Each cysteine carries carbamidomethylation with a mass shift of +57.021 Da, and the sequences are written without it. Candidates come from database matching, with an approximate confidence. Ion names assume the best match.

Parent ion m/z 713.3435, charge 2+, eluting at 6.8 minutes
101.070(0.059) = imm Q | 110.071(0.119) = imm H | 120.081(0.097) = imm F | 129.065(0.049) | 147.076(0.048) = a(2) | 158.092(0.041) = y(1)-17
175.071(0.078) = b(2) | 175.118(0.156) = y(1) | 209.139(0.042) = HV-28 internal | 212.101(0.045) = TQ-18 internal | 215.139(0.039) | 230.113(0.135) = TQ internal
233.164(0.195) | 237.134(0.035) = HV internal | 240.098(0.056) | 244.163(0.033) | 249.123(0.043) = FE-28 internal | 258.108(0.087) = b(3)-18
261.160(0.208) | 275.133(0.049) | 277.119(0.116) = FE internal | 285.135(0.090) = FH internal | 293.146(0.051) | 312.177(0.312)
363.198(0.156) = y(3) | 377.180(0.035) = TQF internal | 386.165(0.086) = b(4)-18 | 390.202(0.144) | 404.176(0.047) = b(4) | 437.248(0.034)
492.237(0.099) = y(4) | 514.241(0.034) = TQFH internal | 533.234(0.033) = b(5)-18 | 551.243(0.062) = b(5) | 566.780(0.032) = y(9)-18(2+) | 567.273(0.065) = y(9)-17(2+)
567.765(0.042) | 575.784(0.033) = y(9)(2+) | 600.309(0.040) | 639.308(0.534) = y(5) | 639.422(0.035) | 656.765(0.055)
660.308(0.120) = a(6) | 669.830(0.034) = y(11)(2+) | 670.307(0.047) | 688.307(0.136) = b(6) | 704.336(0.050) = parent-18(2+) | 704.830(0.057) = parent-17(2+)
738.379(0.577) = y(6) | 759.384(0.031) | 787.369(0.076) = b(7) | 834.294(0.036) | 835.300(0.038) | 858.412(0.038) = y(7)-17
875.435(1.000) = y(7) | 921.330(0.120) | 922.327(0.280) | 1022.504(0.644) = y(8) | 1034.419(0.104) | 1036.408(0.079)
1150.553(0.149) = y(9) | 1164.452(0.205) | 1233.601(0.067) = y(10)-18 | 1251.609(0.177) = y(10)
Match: SSTQFHVFESTR (99%)
Molecular formula: C62H92N18O21
Mass error: +2.8 ppm
Backbone bonds with an ion: 10 of 11
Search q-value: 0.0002
Neutral mass: 1424.672 Da
Residues whose order the peaks leave open: S10-T11

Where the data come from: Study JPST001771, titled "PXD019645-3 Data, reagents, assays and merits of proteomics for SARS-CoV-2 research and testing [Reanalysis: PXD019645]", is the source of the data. The digestion used trypsin. Recorded on Orbitrap Fusion Lumos.